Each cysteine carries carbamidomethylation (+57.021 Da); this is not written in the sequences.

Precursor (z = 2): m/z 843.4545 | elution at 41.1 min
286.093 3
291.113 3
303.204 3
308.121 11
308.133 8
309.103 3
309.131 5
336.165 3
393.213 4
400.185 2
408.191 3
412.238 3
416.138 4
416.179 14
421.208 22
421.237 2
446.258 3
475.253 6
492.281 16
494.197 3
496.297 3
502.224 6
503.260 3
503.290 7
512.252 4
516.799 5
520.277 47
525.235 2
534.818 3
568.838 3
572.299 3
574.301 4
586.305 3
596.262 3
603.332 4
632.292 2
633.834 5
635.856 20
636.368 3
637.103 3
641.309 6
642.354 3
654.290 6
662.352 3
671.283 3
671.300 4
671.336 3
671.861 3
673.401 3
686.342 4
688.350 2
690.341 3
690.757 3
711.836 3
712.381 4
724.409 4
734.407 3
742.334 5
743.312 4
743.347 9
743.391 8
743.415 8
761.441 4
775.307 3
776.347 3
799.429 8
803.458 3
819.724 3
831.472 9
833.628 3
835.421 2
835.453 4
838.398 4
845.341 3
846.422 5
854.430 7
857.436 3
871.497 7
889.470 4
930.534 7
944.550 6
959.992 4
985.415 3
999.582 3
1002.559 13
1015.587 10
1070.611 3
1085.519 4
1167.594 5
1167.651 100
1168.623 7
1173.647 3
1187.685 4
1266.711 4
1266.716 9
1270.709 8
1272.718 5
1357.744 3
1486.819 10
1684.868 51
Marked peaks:
| m/z | ion |
|---|---|
| 503.290 | y(5) |
| 673.401 | y(7) |
| 831.472 | y(9) |
| 944.550 | y(10) |
| 1015.587 | y(11) |
| 1173.647 | y(13) |
| 1270.709 | y(14) |
| 635.856 | y(14)++ |
| 1357.744 | y(15) |
| 743.415 | y(16)++ |
| 416.179 | b(4) |
| 671.300 | b(7) |
| 742.334 | b(8) |
| 534.818 | y(12)-H2O++ |
| 734.407 | y(16)-H2O++ |
| 838.398 | b(9)-NH3 |
Peptide call: AEQSPSAALSAAVAGVTR
Chance of being right: 90%
Other candidates: nothing close
Modifications: none
Calculated mass: 1684.8744 Da
Bonds covered: 9 of 17
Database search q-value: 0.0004
Protein: Endoglucanase H (CCNA_02137, A0A0H3C9N9)
Measured neutral mass: 1684.894 Da
Order taken from the database: A1-E2, S6-A7, S10-A11, A12-V13, A14-R18
Probably mixed in: SGYLVPAAGVVEVNGVR/2 at m/z 843.95, with b(3) 308.121, b(4) 421.208, b(5) 520.277, y(8) 871.497, y(12) 1167.651, y(13) 1266.716

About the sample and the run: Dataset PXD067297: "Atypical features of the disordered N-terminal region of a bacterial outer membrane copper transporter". Biological source: Caulobacter vibrioides NA1000. Sample details: strain: NA1000; medium: PYE. Protease: trypsin. The instrument in this experiment was timsTOF Pro.